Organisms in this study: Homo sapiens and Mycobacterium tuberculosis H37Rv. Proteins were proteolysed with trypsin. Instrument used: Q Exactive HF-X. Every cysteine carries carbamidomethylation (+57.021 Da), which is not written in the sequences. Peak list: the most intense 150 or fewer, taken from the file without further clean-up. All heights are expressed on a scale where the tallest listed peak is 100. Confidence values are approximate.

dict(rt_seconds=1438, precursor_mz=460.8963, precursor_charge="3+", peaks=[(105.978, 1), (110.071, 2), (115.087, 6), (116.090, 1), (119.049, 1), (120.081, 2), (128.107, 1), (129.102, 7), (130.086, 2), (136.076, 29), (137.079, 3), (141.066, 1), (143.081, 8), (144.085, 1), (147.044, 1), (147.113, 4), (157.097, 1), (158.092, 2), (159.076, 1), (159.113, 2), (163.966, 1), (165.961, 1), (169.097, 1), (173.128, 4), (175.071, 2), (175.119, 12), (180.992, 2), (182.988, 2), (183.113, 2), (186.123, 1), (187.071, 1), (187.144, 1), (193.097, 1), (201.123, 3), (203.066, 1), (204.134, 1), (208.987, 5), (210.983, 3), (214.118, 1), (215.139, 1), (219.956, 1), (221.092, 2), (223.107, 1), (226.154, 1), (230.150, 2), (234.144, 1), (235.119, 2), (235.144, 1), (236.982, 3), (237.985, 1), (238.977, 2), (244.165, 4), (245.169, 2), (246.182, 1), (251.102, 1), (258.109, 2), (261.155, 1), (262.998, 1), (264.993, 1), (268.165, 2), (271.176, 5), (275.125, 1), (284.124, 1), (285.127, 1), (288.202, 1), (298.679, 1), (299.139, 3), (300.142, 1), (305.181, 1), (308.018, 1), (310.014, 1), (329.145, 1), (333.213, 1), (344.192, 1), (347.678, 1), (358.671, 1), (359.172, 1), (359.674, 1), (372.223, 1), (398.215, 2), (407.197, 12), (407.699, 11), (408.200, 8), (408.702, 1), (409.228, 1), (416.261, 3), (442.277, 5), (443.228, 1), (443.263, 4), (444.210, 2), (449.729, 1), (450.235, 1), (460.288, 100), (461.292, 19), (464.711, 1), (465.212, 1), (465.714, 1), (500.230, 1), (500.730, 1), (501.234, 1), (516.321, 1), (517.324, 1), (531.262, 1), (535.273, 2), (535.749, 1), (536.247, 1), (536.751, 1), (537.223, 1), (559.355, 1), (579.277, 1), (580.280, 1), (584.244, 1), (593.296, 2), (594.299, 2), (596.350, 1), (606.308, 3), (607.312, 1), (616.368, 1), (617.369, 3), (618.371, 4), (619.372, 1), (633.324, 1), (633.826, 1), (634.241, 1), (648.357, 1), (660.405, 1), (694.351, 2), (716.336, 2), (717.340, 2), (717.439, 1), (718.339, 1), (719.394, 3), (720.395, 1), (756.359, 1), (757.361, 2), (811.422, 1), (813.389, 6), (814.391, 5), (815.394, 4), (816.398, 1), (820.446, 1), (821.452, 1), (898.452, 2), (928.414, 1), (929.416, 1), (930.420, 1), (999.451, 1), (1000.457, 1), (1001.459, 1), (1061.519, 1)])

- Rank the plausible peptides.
  YGVYSYIHHNK (99%)

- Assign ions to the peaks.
  imm H = 110.071, y1-H2O = 129.102, y1-NH3 = 130.086, imm Y = 136.076, imm Y+i = 137.079, y1 = 147.113, a2 = 193.097, b2 = 221.092, y2 = 261.155, y3 = 398.215, y7²⁺ = 449.729, y7²⁺+i = 450.235, b4-H2O = 465.212, y8²⁺ = 531.262, y4 = 535.273, y5 = 648.357, y6 = 811.422, y7 = 898.452, y8 = 1061.519

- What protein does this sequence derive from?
  Mannan-binding lectin serine protease 1 (MASP1, P48740, Homo sapiens), residues 678 to 688.

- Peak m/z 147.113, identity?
  You are looking at y1 at m/z 147.113, which corresponds to the last residue (K), charge 1+.

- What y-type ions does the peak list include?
  y1, y2, y3, y4, y5, y6, y7 and y8.